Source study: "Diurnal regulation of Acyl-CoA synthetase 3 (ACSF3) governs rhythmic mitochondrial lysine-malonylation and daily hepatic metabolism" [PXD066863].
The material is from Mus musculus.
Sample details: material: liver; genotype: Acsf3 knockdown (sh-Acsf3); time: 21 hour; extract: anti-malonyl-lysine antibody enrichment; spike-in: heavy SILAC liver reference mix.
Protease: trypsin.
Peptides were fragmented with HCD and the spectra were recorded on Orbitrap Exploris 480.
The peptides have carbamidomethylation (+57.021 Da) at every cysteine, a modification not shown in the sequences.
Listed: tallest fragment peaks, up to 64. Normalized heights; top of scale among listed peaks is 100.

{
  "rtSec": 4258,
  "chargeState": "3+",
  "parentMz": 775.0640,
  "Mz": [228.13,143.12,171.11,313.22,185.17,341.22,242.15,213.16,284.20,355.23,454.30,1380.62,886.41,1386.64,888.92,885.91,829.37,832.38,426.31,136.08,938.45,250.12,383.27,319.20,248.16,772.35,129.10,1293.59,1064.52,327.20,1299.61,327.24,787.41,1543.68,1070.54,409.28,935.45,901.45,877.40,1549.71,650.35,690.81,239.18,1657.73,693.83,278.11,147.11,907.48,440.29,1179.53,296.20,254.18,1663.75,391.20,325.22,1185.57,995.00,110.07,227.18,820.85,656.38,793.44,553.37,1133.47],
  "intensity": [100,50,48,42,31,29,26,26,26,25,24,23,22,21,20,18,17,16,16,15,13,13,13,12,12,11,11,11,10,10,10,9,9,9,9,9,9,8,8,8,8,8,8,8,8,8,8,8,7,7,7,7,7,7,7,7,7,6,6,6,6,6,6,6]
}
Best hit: VAGLLVLNYSNDYNHW[+31.9898]LATK, 90%
Precursor error: +2.5 ppm | Matched intensity: 80% | Backbone bonds with an ion: 17 of 19 | Neutral mass: 2322.170 Da
Peak labels:
110.07  imm H
129.10  y1-H2O
136.08  imm Y
143.12  a2
147.11  y1
171.11  b2
185.17  int(LV-CO)
213.16  int(LV)
227.18  int(LL)
228.13  b3
242.15  int(AGL)
248.16  y2
250.12  int(NY-CO)
278.11  int(NY)
284.20  int(GLL)
313.22  a4
319.20  y3
327.20  int(VLN)
341.22  b4
355.23  int(AGLL)
383.27  int(GLLV)
391.20  int(LNY)
426.31  a5
440.29  int(LVLN)
454.30  b5
553.37  b6
650.35  y5
690.81  y11^2
772.35  y12^2
787.41  y6
820.85  y13-NH3^2
829.37  y13^2
877.40  y14-NH3^2
885.91  y14^2
886.41  y14^2 isotope
901.45  y7
935.45  y15^2
1064.52  y8
1179.53  y9
1293.59  y10
1380.62  y11
1543.68  y12
1657.73  y13